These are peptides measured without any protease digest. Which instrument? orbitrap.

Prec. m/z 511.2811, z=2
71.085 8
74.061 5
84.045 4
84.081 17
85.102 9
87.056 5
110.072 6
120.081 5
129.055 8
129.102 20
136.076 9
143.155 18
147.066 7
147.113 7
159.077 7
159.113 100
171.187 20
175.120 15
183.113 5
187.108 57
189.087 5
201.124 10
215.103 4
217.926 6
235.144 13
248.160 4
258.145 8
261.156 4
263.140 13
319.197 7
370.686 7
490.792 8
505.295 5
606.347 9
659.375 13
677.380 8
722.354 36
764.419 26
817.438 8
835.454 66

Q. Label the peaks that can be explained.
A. a2 = 159.113; y9 = 835.454; b2 = 187.108; y8 = 764.419; y1-H2O = 129.102; imm. K-NH3 = 84.081; y7-H2O = 659.375; y6 = 606.347; y9-H2O = 817.438; y7 = 677.380; b3 = 258.145; internal AS = 159.077; y3 = 319.197; y1 = 147.113; internal TS = 189.087; y5 = 505.295; imm. T = 74.061; y2 = 248.160

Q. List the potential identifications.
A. SVASATSVATK (0.99)

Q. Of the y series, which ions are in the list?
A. y1, y2, y3, y5, y6, y7, y8 and y9.